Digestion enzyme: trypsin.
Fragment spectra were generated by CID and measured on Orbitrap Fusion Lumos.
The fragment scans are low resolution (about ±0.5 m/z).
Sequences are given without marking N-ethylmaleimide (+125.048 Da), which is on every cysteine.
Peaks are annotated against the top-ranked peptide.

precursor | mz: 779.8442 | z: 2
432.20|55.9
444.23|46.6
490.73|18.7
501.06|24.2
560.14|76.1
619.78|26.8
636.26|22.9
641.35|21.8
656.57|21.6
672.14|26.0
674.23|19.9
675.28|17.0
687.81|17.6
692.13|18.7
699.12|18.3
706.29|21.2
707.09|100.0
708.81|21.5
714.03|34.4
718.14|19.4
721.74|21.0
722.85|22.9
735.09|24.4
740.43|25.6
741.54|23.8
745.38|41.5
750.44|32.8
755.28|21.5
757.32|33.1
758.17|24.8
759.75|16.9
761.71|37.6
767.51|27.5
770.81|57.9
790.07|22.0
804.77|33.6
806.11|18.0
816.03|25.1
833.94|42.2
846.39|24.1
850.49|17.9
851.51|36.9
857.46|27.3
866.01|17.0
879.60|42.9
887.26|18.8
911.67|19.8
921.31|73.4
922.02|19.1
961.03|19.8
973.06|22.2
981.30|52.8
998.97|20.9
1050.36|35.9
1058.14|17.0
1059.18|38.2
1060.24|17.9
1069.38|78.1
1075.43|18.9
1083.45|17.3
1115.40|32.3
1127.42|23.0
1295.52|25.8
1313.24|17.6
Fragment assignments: 432.20 [y3] | 560.14 [y4] | 707.09 [y5] | 921.31 [y7] | 1050.36 [y8] | 1127.42 [b9] | 735.09 [b6-H2O] | 981.30 [b8-H2O] | 770.81 [prec-H2O++]
Ranking:
1. EESYEDVFQWAR - 99%
Precursor neutral mass: 1557.674 Da
Order not fixed by the main ion series: E1-Y4, D6-V7, W10-R12